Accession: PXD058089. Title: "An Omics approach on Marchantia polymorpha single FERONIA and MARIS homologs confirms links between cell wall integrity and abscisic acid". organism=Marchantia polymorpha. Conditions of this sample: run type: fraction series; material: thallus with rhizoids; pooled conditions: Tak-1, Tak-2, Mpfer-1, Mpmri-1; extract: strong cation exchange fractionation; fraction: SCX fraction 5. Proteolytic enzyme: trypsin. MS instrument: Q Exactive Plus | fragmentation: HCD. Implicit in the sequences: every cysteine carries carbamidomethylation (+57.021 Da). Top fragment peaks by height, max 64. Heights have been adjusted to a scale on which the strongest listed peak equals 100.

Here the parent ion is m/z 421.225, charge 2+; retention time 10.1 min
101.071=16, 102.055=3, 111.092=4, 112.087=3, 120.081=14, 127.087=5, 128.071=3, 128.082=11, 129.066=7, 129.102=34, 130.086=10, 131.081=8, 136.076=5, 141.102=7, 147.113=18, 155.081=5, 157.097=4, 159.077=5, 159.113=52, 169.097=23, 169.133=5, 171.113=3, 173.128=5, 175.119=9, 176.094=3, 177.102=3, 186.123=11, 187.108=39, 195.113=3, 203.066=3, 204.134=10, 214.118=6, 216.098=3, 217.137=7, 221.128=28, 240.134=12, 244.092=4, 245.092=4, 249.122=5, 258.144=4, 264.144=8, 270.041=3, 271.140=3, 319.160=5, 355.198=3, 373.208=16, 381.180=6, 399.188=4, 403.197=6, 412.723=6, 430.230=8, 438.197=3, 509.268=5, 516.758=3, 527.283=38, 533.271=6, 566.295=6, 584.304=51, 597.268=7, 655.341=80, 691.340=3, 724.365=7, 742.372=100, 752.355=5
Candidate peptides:
1) VSAGPGPEK (99%)
Intensity explained: 72%
From protein: GrpE protein homolog (AXG93_2772s1130, A0A176WGI7)
Residues: 280-288
Assignments: int. AG-CO at 101.071 | imm E at 102.055 | int. GP-CO at 127.087 | int. AG at 129.066 | y1-H2O at 129.102 | y1-NH3 at 130.086 | int. SA-CO at 131.081 | y1 at 147.113 | int. GP at 155.081 | int. SA at 159.077 | a2 at 159.113 | b2-H2O at 169.097 | b2 at 187.108 | int. SAG at 216.098 | b3-H2O at 240.134 | b3 at 258.144 | y5++ at 264.144 | y3-H2O at 355.198 | y3 at 373.208 | y4 at 430.230 | y5-H2O at 509.268 | y5 at 527.283 | b7 at 566.295 | y6 at 584.304 | y7 at 655.341 | y8-H2O at 724.365 | y8 at 742.372